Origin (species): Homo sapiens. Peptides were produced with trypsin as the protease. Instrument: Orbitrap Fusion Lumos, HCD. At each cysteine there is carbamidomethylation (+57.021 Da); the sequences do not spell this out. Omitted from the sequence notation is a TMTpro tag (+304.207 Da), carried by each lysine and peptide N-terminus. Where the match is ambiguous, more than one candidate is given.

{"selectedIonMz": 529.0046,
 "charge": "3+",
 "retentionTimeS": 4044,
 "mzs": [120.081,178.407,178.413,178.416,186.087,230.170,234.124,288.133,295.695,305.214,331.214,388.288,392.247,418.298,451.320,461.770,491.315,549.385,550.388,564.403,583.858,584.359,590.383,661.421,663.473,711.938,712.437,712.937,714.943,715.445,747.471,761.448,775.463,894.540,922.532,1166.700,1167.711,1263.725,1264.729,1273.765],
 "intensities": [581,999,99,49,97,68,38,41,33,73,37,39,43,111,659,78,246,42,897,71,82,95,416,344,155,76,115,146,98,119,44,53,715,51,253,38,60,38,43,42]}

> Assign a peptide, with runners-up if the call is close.
1. SVVANFIVK | 99%

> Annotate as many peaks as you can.
120.08 (imm F) | 186.09 (internal-AN) | 305.21 (tag ion) | 392.25 (b(1)) | 451.32 (y(1)) | 491.32 (b(2)) | 550.39 (y(2)) | 590.38 (b(3)) | 661.42 (b(4)) | 663.47 (y(3)) | 747.47 (a(5)) | 775.46 (b(5)) | 894.54 (a(6)) | 922.53 (b(6))

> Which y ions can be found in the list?
y1, y2 and y3.

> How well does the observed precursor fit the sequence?
The m/z calculates to 529.0038, so the error is +1.5 ppm.